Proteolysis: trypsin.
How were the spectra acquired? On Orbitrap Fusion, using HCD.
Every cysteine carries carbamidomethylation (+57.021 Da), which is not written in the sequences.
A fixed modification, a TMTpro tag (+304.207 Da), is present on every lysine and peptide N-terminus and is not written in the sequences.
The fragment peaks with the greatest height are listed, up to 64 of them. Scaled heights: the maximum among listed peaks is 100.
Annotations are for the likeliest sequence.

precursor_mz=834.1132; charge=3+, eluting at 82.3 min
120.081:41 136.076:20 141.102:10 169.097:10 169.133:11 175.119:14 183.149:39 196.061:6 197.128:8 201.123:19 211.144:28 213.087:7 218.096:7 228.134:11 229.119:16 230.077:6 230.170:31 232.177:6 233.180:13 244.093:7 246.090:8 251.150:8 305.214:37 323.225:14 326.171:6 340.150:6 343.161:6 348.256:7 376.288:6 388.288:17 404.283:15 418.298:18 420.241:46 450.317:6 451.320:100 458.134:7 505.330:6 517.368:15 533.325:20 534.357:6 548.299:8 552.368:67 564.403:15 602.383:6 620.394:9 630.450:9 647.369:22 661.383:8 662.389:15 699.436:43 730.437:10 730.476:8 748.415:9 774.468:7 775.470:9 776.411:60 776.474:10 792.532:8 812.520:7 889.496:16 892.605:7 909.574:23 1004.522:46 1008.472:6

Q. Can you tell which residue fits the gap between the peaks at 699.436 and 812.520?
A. Here the gap is 113.084, a match for leucine or isoleucine (L/I) with its residue mass of 113.084.

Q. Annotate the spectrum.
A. 451.320 -> y1; 552.368 -> y2; 699.436 -> y3; 812.520 -> y4; 909.574 -> y5; 420.241 -> b1; 533.325 -> b2; 647.369 -> b3; 776.411 -> b4; 889.496 -> b5; 1004.522 -> b6; 534.357 -> y2-H2O; 505.330 -> a2; 748.415 -> a4; 183.149 -> int. PL-CO; 201.123 -> int. ID-CO; 211.144 -> int. PL; 213.087 -> int. DP; 218.096 -> int. NM-CO; 228.134 -> int. IN; 229.119 -> int. ID; 230.077 -> int. ND; 244.093 -> int. NE; 246.090 -> int. NM; 326.171 -> int. DPL; 343.161 -> int. DIN; 120.081 -> imm. F; 305.214 -> tag ion

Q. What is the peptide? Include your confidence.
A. DINEIDINMNDPLFTK
Estimated probability: 0.99

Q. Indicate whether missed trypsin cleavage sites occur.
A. None present.